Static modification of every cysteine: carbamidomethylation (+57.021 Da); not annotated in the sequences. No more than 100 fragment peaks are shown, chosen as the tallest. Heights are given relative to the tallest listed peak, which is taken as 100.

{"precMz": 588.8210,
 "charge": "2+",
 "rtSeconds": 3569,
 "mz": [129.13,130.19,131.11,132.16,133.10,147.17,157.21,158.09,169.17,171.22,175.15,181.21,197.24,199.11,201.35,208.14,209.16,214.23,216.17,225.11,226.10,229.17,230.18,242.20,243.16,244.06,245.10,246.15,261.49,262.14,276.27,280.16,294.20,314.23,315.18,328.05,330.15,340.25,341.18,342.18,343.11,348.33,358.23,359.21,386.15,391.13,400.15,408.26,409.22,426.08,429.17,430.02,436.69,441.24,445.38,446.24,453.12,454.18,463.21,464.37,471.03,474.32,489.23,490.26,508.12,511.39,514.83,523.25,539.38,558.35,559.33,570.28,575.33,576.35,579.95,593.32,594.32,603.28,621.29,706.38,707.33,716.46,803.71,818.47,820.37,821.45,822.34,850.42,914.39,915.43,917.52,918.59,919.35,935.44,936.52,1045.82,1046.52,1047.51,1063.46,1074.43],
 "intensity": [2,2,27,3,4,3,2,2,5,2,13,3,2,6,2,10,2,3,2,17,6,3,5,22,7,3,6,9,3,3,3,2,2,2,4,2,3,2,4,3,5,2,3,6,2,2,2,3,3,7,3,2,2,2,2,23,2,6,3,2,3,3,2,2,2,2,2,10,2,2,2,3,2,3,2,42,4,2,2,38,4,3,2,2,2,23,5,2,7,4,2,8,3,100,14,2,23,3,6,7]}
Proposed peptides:
1. LQNDLFSLAR [secure, 99%]
Mods: none
Monoisotopic mass: 1175.6299 Da
Cleavages seen: 9 of 9
Protein match: Puromycin-sensitive aminopeptidase (NPEPPS, P55786)
Residues: 618-627
Observed mass: 1175.627 Da
Peptide ends: one end was not made by the enzyme
Order not shown by the fragments: none
Annotated peaks: 158.09: y1-NH3, 175.15: y1, 214.23: a2, 225.11: b2-NH3, 242.20: b2, 246.15: y2, 341.18: y3-H2O, 359.21: y3, 446.24: y4, 453.12: b4-H2O, 454.18: b4-NH3, 523.25: y9-H2O 2+, 575.33: y5-H2O, 593.32: y5, 594.32: y5 isotope, 706.38: y6, 707.33: y6 isotope, 821.45: y7, 822.34: y7 isotope, 914.39: b8-NH3, 915.43: b8-NH3 isotope, 917.52: y8-H2O, 935.44: y8, 936.52: y8 isotope, 1046.52: y9-NH3, 1047.51: y9-NH3 isotope, 1063.46: y9

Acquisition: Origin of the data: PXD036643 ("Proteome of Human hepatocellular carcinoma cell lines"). Species of origin: Homo sapiens. Conditions of this sample: run type: fraction series; strain: HCCLM3; material: cultured cells; health: hepatocellular carcinoma; medium: DMEM with 10% fetal bovine serum; extract: whole-cell lysate tryptic peptides, high-pH reversed-phase fractionated; fraction: 6. Cleaved with trypsin. The instrument in this experiment was Q Exactive HF; ions were fragmented by HCD. Fragment masses are of low resolution, good to about 0.5 m/z.